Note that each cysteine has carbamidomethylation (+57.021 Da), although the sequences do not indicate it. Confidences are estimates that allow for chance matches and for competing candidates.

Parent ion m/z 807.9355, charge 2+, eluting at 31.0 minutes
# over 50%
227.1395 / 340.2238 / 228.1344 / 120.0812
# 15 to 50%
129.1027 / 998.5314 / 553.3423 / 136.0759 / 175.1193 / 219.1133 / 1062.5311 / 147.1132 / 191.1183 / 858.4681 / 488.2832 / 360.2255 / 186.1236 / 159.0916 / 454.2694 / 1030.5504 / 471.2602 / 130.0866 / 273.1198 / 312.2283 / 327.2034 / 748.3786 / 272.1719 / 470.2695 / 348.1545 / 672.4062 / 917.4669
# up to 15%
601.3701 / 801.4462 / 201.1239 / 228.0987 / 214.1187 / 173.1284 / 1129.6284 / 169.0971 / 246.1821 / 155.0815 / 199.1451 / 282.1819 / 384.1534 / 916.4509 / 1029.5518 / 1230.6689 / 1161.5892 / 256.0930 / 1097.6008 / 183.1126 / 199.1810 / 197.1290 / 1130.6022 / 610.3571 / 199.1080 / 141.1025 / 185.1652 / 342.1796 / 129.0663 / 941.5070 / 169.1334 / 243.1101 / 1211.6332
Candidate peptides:
  [+27.9949]-VVLNVGM[+15.9949]GEAIQNVK (prob. 90%)
Mods: formylation on the N-terminus and oxidation on M7 | Molecular formula: C69H119N19O23S | Monoisotopic mass: 1613.8447 Da | Matched intensity: 59% | Cleavages seen: 13 of 14 | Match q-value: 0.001 | Protein: Large ribosomal subunit protein uL5 (rplE, A0A0K2G9J7) | Taxon: Nitrospira moscoviensis | Observed mass: 1613.856 Da | Stretches of unproven order: V1-V2
Assignments:
| m/z | ion |
|---|---|
| 129.1027 | y1-H2O |
| 130.0866 | y1-NH3 |
| 147.1132 | y1 |
| 186.1236 | NV-CO internal |
| 199.1451 | a2 |
| 214.1187 | NV internal |
| 227.1395 | b2 |
| 228.1344 | LN internal |
| 243.1101 | QN internal |
| 246.1821 | y2 |
| 312.2283 | a3 |
| 327.2034 | VLN internal |
| 340.2238 | b3 |
| 342.1796 | QNV internal |
| 360.2255 | y3 |
| 454.2694 | b4 |
| 471.2602 | y4-NH3 |
| 488.2832 | y4 |
| 553.3423 | b5 |
| 601.3701 | y5 |
| 610.3571 | b6 |
| 672.4062 | y6 |
| 801.4462 | y7 |
| 858.4681 | y8 |
| 941.5070 | y9-CH4SO |
| 998.5314 | y10-CH4SO |
| 1062.5311 | y10 |
| 1097.6008 | y11-CH4SO |
| 1161.5892 | y11 |
| 1211.6332 | y12-CH4SO |

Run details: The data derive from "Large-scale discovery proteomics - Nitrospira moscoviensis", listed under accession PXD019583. The material is from Nitrospira moscoviensis. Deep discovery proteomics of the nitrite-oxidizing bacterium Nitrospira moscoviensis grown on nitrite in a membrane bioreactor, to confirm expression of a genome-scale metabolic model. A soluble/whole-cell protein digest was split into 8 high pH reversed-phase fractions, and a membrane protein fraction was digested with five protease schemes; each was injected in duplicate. Sample details: strain: M-1; genome: NZ_CP011801.1; material: cells; medium: NOB mineral salts medium with nitrite; setting: membrane bioreactor, steady state; extract: membrane protein fraction (DDM solubilised). Digestion: trypsin. The spectra were recorded on Q Exactive.